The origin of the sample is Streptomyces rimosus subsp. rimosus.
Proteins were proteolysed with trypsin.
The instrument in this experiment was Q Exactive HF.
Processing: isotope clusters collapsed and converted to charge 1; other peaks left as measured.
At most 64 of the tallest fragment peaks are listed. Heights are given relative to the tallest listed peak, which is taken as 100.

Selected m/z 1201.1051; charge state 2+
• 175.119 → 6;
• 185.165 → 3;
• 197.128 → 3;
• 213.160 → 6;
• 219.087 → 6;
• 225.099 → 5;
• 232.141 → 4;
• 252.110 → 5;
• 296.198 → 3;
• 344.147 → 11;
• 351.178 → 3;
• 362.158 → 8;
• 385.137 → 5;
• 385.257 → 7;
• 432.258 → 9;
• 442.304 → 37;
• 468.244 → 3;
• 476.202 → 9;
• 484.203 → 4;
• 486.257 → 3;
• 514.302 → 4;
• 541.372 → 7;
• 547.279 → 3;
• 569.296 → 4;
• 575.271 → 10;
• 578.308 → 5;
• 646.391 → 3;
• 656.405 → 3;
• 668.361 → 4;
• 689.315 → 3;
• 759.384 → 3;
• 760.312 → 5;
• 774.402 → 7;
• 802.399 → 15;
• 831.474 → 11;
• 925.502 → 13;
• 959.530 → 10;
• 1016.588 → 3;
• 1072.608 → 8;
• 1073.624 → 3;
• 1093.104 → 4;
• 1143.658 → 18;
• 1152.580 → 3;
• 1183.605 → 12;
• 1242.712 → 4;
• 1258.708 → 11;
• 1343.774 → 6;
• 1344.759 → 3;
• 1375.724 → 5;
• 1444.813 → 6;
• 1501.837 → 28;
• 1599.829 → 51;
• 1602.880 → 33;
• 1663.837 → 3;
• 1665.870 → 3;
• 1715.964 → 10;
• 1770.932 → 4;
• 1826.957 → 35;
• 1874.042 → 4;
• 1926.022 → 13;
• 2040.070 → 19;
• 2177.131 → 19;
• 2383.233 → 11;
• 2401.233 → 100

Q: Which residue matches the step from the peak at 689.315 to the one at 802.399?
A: The gap is 113.084, which matches leucine or isoleucine (L/I), residue mass 113.084.

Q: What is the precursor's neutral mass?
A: Multiplying (m/z − 1.00728) by 2 gives a neutral mass of 2400.196 Da.

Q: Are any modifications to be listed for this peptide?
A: Nope.

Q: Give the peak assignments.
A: 2401.233 = p; 1599.829 = y13; 1826.957 = y16; 2040.070 = y18; 2177.131 = y19; 802.399 = b8; 1926.022 = y17; 344.147 = b3-H2O; 1258.708 = y10; 575.271 = b5; 476.202 = b4; 362.158 = b3; 385.257 = y3; 774.402 = a8; 175.119 = y1; 225.099 = b2; 514.302 = y4; 689.315 = b7; 351.178 = HNV internal; 547.279 = a5; 1016.588 = y8

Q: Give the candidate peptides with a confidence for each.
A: SHHNVGGLPEDLEFELIEPLR
Est. probability: 99%